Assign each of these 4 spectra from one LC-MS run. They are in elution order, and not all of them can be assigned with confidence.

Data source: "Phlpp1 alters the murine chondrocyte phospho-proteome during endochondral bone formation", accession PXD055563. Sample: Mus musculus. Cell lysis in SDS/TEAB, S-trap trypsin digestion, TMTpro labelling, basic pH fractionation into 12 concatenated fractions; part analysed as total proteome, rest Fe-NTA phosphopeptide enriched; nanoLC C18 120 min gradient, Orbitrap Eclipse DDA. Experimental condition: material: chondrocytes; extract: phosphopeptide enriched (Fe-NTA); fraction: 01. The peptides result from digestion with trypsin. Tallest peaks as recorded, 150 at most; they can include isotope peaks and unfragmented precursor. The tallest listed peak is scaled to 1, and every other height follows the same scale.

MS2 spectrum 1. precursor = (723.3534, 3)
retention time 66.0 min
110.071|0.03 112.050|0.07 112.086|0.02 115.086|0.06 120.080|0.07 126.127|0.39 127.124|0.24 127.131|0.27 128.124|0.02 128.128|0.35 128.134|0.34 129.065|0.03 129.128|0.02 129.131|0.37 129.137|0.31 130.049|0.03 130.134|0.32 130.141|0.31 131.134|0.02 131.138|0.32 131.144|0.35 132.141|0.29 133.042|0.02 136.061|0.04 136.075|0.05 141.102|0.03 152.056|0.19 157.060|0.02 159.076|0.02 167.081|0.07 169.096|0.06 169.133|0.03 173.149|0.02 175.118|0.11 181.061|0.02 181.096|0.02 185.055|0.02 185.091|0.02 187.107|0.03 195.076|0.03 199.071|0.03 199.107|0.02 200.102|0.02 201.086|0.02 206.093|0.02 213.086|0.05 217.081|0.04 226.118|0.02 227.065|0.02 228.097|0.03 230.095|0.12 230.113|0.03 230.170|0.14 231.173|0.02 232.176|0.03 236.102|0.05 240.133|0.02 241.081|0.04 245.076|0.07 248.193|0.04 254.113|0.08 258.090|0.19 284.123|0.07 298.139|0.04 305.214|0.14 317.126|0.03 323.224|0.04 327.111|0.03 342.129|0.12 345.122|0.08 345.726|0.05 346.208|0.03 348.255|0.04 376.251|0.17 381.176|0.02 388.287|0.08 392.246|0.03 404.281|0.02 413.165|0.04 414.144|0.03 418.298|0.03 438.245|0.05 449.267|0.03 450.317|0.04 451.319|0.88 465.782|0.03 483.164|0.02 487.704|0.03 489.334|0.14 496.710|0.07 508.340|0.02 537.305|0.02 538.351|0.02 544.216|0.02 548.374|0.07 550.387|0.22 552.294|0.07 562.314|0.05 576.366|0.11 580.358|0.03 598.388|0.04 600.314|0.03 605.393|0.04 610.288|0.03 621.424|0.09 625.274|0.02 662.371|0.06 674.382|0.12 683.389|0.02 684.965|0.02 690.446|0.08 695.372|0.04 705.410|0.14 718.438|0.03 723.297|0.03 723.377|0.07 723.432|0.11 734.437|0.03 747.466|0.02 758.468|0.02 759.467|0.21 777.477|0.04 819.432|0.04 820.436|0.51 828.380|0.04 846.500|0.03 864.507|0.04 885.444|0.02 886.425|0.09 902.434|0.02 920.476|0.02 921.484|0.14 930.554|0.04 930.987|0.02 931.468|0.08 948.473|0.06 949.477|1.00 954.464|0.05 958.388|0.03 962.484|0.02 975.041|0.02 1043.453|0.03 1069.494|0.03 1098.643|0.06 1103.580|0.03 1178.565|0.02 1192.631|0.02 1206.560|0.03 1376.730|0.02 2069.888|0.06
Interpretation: [TMTpro]-ALSEDEPC[Carbamidomethyl]SSS[Phospho]AVK[TMTpro]
Probability: 90%
Alternative assignments: [TMTpro]-ALSEDEPC[Carbamidomethyl]SS[Phospho]SAVK[TMTpro] [5%]
Too few site-determining ions to place the modification firmly.
Modifications: a TMTpro tag on the N-terminus, carbamidomethylation on C8, phosphorylation on S11 and a TMTpro tag on K14; Monoisotopic mass: 2167.0365 Da; Residues whose order the peaks leave open: P7-C8, S9-S11
Assignments (first sequence):
ion	m/z
reporter	126.13
reporter	127.12
reporter	127.13
reporter	128.12
reporter	128.13
reporter	128.13
reporter	129.13
reporter	129.13
reporter	129.14
reporter	130.13
reporter	130.14
reporter	131.13
reporter	131.14
reporter	131.14
reporter	132.14
C(cam) immonium	133.04
SE-H2O internal	199.07
SE internal	217.08
ED-H2O internal	227.07
PC[Carbamidomethyl]-CO internal	230.10
ED internal	245.08
PC[Carbamidomethyl] internal	258.09
whole tag	305.21
PC[Carbamidomethyl]S-H2O internal	327.11
DEP internal	342.13
PC[Carbamidomethyl]S internal	345.12
y4-H3PO4++	345.73
a1+	348.26
b1+	376.25
y1+	451.32
b2+	489.33
a3+	548.37
y2+	550.39
b3+	576.37
y8++	610.29
y3+	621.42
y4-H3PO4+	690.45
b4+	705.41
y5-H3PO4+	777.48
b5+	820.44
y6-H3PO4+	864.51
a6+	921.48
b6-H2O+	931.47
b6+	949.48
y6+	962.48
a8+	1178.57
b8+	1206.56

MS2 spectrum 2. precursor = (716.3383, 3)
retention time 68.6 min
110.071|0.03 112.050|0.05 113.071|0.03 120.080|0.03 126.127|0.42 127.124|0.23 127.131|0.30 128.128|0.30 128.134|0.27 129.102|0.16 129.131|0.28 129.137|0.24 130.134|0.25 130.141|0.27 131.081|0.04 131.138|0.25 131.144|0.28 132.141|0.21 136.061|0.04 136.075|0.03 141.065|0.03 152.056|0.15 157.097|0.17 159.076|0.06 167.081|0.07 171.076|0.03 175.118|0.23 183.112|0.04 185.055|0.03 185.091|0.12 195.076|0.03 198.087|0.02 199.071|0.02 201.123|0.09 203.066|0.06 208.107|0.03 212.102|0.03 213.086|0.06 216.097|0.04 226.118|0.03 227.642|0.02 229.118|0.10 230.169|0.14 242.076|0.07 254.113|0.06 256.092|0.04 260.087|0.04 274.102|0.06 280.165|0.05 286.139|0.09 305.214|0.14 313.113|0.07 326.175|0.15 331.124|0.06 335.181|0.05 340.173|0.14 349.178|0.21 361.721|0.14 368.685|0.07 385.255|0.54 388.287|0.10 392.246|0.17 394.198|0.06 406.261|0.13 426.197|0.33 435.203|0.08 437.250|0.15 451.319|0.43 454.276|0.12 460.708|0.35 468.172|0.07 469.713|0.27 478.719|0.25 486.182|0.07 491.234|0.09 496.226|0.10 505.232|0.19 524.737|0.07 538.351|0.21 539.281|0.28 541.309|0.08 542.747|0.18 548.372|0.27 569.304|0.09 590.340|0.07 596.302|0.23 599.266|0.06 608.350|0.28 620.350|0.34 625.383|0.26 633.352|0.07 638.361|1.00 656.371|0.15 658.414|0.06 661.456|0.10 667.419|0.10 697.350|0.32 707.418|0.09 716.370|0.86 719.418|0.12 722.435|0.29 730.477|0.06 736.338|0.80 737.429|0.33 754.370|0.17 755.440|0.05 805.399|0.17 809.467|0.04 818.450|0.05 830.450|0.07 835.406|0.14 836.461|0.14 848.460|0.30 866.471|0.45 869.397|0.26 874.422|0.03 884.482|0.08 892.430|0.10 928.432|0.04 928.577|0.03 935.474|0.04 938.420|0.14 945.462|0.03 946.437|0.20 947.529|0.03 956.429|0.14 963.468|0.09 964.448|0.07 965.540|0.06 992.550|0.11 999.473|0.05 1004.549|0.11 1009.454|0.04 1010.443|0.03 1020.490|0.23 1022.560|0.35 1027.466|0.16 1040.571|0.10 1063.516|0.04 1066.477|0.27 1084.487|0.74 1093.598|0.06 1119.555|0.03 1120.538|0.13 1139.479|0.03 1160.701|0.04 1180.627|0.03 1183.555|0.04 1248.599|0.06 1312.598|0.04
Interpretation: [TMTpro]-SM[Oxidation]GTGDSAGVEVPSS[Phospho]PLR
Probability: 98%
Alternative assignments: -
Modifications: a TMTpro tag on the N-terminus, oxidation on M2 and phosphorylation on S15; Monoisotopic mass: 2145.9938 Da; Residues whose order the peaks leave open: P13-S15, P16-L17
Assignments:
ion	m/z
reporter	126.13
reporter	127.12
reporter	127.13
reporter	128.13
reporter	128.13
GV-CO internal	129.10
reporter	129.13
reporter	129.14
reporter	130.13
reporter	130.14
GT-CO internal	131.08
reporter	131.14
reporter	131.14
reporter	132.14
GT-H2O internal	141.07
GV internal	157.10
GT internal	159.08
PS-H2O internal	167.08
y1+	175.12
DS-H2O internal	185.06
PS internal	185.09
GTG-H2O internal	198.09
VE-CO internal	201.12
DS internal	203.07
GTG internal	216.10
y4-H3PO4++	227.64
VE internal	229.12
GDS-H2O internal	242.08
TGD-H2O internal	256.09
GDS internal	260.09
TGD internal	274.10
GVE internal	286.14
whole tag	305.21
GTGD internal	331.12
y3+	385.26
b1+	392.25
y4-H3PO4+	454.28
b2+	539.28
y5-H3PO4+	541.31
b3+	596.30
b4-CH4SO+	633.35
y6-H3PO4+	638.36
b4+	697.35
y6+	736.34
y7-H3PO4+	737.43
b5+	754.37
b6-CH4SO+	805.40
y7+	835.41
y8-H3PO4+	866.47
b6+	869.40
b7-CH4SO+	892.43
a7+	928.43
b7-H2O+	938.42
y8-H2O+	946.44
b7+	956.43
b8-CH4SO+	963.47
y8+	964.45
y9-H3PO4+	965.54
a8+	999.47
b8-H2O+	1009.45
b9-CH4SO+	1020.49
y10-H3PO4+	1022.56
b8+	1027.47
y9+	1063.52
b9-H2O+	1066.48
b9+	1084.49
y11-H3PO4+	1093.60
b10-CH4SO+	1119.56
y10+	1120.54
y12-H3PO4+	1180.63
b10+	1183.56
b11-CH4SO+	1248.60
b11+	1312.60

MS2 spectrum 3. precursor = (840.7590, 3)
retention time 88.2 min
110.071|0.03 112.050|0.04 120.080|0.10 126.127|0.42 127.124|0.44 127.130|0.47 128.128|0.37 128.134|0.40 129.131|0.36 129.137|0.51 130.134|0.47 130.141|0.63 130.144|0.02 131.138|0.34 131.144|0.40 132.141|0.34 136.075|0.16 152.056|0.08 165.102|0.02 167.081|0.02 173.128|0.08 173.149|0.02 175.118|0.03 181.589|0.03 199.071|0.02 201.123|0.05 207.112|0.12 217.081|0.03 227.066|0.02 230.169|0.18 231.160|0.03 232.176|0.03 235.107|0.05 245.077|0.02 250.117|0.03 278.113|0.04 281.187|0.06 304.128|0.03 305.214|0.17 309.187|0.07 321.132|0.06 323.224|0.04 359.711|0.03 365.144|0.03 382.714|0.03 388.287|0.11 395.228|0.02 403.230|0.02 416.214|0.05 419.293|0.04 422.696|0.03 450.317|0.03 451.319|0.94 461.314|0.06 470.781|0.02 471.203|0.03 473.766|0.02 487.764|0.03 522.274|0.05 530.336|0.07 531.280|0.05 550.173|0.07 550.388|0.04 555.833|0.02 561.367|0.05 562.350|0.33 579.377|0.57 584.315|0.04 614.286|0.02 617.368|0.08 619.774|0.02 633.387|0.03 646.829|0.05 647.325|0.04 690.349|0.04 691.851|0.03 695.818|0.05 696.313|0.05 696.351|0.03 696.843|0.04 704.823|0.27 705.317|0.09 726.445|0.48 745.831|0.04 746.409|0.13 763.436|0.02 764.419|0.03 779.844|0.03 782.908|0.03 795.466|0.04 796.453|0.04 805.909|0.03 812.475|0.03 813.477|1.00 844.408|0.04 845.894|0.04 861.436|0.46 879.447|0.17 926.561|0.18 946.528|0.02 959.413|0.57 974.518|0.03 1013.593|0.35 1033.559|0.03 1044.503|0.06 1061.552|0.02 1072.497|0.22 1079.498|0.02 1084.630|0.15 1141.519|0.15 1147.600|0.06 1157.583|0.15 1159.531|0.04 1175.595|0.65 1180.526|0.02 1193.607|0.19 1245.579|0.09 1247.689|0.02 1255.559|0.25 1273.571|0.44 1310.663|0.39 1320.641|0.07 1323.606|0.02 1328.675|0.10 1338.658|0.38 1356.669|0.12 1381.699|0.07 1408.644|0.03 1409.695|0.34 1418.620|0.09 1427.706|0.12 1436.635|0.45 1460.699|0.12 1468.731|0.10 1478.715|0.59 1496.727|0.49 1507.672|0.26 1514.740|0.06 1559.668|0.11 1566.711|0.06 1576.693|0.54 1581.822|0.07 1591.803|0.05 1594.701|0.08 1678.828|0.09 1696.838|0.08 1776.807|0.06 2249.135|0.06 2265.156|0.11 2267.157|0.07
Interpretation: [TMTpro]-RS[Phospho]SEDLSNYASISFQK[TMTpro]
Probability: 60%
Alternative assignments: [TMTpro]-RSS[Phospho]EDLSNYASISFQK[TMTpro] [35%]
Too few site-determining ions to place the modification firmly.
Assignments (first sequence):
ion	m/z
F immonium	120.08
reporter	126.13
reporter	127.12
reporter	127.13
reporter	128.13
reporter	128.13
reporter	129.13
reporter	129.14
reporter	130.13
reporter	130.14
reporter	130.14
reporter	131.14
reporter	131.14
reporter	132.14
Y immonium	136.08
LS-CO internal	173.13
SE-H2O internal	199.07
LS internal	201.12
YA-CO internal	207.11
SE internal	217.08
ED-H2O internal	227.07
b1++	231.16
YA internal	235.11
ED internal	245.08
NY-CO internal	250.12
NY internal	278.11
whole tag	305.21
b3-H3PO4++	309.19
SNY internal	365.14
b4++	422.70
y1+	451.32
b1+	461.31
b5-H2O++	471.20
b6-H3PO4++	487.76
b2-H3PO4+	530.34
b7-H3PO4++	531.28
y2-H2O+	561.37
y2-NH3+	562.35
y2+	579.38
b3-H3PO4+	617.37
y3+	726.45
b10-NH3++	745.83
b4-H3PO4+	746.41
y4-H2O+	795.47
y4-NH3+	796.45
y4+	813.48
b5-H3PO4+	861.44
y5+	926.56
b5+	959.41
b6-H3PO4+	974.52
y6+	1013.59
a6+	1044.50
b7-H3PO4+	1061.55
b6+	1072.50
y7+	1084.63
b7-H2O+	1141.52
b7+	1159.53
b8-H3PO4+	1175.60
a8+	1245.58
y8+	1247.69
b8-H2O+	1255.56
b8+	1273.57
b9-H3PO4+	1338.66
a9+	1408.64
b10-H3PO4+	1409.70
b9-H2O+	1418.62
b9+	1436.64
b11-H3PO4+	1496.73
b10+	1507.67
a11+	1566.71
b11-H2O+	1576.69
b11+	1594.70
b13-H3PO4+	1696.84
b13-H2O+	1776.81

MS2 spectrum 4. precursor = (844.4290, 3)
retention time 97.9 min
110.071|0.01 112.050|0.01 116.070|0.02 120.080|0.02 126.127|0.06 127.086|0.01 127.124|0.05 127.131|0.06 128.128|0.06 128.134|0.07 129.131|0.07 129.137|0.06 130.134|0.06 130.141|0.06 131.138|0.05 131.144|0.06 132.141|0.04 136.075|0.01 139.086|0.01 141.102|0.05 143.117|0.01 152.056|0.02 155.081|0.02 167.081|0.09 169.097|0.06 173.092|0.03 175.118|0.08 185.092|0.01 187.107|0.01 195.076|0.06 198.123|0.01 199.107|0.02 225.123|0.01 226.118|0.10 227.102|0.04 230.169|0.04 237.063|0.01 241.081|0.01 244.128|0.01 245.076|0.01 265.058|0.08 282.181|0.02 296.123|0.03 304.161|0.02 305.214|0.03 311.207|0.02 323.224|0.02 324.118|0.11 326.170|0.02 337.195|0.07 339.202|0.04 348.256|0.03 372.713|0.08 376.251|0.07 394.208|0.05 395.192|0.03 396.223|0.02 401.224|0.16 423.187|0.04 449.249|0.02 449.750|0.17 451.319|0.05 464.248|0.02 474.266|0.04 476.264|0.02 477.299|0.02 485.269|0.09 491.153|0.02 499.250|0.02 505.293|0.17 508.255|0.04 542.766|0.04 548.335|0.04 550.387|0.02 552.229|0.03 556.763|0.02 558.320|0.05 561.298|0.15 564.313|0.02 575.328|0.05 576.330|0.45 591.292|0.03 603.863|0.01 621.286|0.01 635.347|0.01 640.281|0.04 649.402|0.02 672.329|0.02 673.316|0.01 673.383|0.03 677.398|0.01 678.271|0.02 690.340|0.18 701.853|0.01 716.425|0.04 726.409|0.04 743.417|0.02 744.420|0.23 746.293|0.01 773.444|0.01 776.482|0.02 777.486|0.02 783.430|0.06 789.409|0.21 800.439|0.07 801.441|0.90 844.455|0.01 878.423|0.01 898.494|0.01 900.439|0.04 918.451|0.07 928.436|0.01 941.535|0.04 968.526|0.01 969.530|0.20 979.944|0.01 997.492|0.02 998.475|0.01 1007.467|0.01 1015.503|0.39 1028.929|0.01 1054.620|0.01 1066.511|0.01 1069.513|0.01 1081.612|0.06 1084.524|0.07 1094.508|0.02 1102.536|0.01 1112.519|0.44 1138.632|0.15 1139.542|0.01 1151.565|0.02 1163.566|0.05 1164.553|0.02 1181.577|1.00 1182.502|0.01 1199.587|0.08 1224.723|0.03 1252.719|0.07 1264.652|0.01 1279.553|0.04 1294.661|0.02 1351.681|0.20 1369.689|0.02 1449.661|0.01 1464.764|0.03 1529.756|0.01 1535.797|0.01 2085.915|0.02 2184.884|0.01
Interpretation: [TMTpro]-AEAPAGPALGLPS[Phospho]PEVESGLER
Probability: 99%
Alternative assignments: -
Modifications: a TMTpro tag on the N-terminus and phosphorylation on S13; Monoisotopic mass: 2530.2641 Da; Residues whose order the peaks leave open: G10-L11, G19-L20
Assignments:
ion	m/z
reporter	126.13
GP-CO internal	127.09
reporter	127.12
reporter	127.13
reporter	128.13
reporter	128.13
reporter	129.13
reporter	129.14
reporter	130.13
reporter	130.14
reporter	131.14
reporter	131.14
reporter	132.14
AP-CO internal	141.10
GP internal	155.08
AP internal	169.10
y1+	175.12
PE-CO internal	199.11
PAG internal	226.12
PE internal	227.10
PS[Phospho]-CO internal	237.06
PS[Phospho] internal	265.06
PAL internal	282.18
y2+	304.16
whole tag	305.21
PEV internal	326.17
GPAL internal	339.20
a1+	348.26
b1+	376.25
PAGPA internal	394.21
y4+	474.27
a2+	477.30
PS[Phospho]PE internal	491.15
y9-H2O++	499.25
b2+	505.29
y9++	508.26
y10-H3PO4++	542.77
a3+	548.34
b3-H2O+	558.32
y5+	561.30
b3+	576.33
y11-H3PO4++	591.29
y11++	640.28
y6-H2O+	672.33
y6-NH3+	673.32
b4+	673.38
y6+	690.34
a5+	716.43
b5-H2O+	726.41
b5+	744.42
a6+	773.44
b6-H2O+	783.43
y7+	789.41
b6+	801.44
b7+	898.49
y8-H2O+	900.44
y8+	918.45
a8+	941.54
b8+	969.53
y9-H2O+	997.49
y9-NH3+	998.48
y9+	1015.50
y21-H2O++	1069.51
y10-H3PO4+	1084.52
y11-H3PO4+	1181.58
y10+	1182.50
a11+	1224.72
b11+	1252.72
y11+	1279.55
y12-H3PO4+	1294.66
y13-H3PO4+	1351.68
y13+	1449.66
y14-H3PO4+	1464.76
y15-H3PO4+	1535.80